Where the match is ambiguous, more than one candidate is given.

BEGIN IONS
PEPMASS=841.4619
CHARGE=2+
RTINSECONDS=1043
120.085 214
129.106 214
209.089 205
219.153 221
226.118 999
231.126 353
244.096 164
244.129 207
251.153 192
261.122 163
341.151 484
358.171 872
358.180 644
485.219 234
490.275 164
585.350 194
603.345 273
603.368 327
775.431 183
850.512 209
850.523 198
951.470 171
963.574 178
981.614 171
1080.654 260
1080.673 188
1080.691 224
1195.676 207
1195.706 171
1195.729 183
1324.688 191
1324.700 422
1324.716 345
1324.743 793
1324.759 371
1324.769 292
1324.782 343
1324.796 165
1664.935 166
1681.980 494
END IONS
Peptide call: VFDKLKHLVDEPQN
Probability: 99%
Other possibilities: -
PTMs: none
Elemental formula: C76H120N20O23
Precursor error: +15.3 ppm
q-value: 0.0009
Protein's organism: Bos taurus
Precursor neutral mass: 1680.909 Da
Order taken from the database: V1-K4, H7-L8
Ions assigned: [(219.153, "a2"), (244.096, "y2-NH3"), (261.122, "y2"), (341.151, "y3-NH3"), (358.171, "y3"), (490.275, "b4"), (585.350, "b5-H2O"), (603.345, "b5"), (775.431, "b13^2+"), (850.512, "b7-H2O"), (951.470, "y8"), (963.574, "b8-H2O"), (981.614, "b8"), (1080.654, "b9"), (1195.676, "b10"), (1324.716, "b11")]

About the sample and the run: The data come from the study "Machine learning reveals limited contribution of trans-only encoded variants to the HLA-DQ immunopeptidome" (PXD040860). Taxonomy: Homo sapiens. Sample conditions: run type: fraction series; strain: IHW09063; material: HLA-homozygous B lymphoblastoid cells; medium: RPMI with 15% fetal bovine serum and sodium pyruvate; extract: HLA-DQ-bound peptides (SPVL3 antibody affinity eluate); fraction: RP-HPLC fraction 20. There was no protease digestion in this experiment. Run on TripleTOF 5600.